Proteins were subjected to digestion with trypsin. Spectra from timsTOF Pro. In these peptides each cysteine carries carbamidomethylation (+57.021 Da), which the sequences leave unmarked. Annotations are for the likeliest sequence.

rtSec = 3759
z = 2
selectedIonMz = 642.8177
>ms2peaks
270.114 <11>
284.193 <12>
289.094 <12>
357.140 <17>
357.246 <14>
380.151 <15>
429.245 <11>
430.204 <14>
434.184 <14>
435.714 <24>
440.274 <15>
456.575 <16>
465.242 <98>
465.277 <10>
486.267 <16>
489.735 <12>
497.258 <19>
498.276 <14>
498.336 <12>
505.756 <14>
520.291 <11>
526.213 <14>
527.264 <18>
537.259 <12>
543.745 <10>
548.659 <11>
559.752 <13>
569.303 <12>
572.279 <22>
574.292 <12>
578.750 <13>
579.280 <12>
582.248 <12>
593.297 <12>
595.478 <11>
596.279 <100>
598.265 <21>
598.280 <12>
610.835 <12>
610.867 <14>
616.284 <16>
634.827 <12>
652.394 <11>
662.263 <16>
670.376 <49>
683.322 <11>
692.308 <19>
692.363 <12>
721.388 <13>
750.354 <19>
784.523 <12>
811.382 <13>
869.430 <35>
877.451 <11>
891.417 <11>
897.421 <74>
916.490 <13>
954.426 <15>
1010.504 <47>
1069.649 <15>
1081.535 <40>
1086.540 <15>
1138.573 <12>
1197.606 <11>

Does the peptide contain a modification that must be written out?
Modifications to report: none.

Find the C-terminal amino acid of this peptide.
That is glutamine (Q).

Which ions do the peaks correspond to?
465.242 b4, 596.279 b5 +M, 750.354 b7 +PG, 897.421 b8 +F, 1010.504 b9 +L, 505.756 b9^2, 1081.535 b10 +A, 527.264 y10-17^2, 869.430 a8, 486.267 PGFLA internal

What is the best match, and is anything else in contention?
1. DVLHMPGFLAGQ - secure

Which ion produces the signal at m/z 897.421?
The ion observed at m/z 897.421 is b8. It represents the first 8 residues (DVLHMPGF), charge 1+.